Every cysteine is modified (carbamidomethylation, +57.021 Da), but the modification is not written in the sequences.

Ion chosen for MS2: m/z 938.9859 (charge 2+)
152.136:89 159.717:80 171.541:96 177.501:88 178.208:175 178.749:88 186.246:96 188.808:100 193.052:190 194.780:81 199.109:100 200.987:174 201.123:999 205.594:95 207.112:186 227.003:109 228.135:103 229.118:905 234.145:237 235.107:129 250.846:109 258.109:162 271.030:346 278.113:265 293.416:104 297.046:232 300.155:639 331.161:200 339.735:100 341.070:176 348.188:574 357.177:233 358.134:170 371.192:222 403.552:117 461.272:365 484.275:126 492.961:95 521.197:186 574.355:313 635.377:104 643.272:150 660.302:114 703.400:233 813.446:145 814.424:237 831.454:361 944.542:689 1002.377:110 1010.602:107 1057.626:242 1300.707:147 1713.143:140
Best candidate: DIAYNNEILQELLNSK, 99%
PTMs: none
Monoisotopic mass: 1875.9578 Da
Matched intensity: 69%
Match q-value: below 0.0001
Precursor neutral mass: 1875.957 Da
Residues whose order the peaks leave open: D1-I2, Y4-N5, N6-E7, S15-K16
Matched peaks: y2+ 234.15, y3+ 348.19, y4+ 461.27, y5+ 574.36, y6+ 703.40, y7+ 831.45, y8+ 944.54, y9+ 1057.63, y11+ 1300.71, b2+ 229.12, b3+ 300.16, y3-NH3+ 331.16, y7-H2O+ 813.45, y7-NH3+ 814.42, a2+ 201.12, int. AY-CO 207.11, int. LN 228.14, int. AY 235.11, int. QE 258.11, int. YN 278.11, int. NEI 357.18, int. NNE 358.13, int. LQE 371.19, int. EILQ 484.28, int. YNNE 521.20

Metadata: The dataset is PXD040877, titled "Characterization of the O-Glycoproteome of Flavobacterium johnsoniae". Sample organism: Flavobacterium johnsoniae UW101. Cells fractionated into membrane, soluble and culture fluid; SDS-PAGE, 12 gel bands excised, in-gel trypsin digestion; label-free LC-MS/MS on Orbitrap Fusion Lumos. Sample conditions: strain: UW101; extract: SDS-PAGE gel bands, trypsin digest. Protein cleavage by trypsin. The peptides were measured on Orbitrap Fusion Lumos.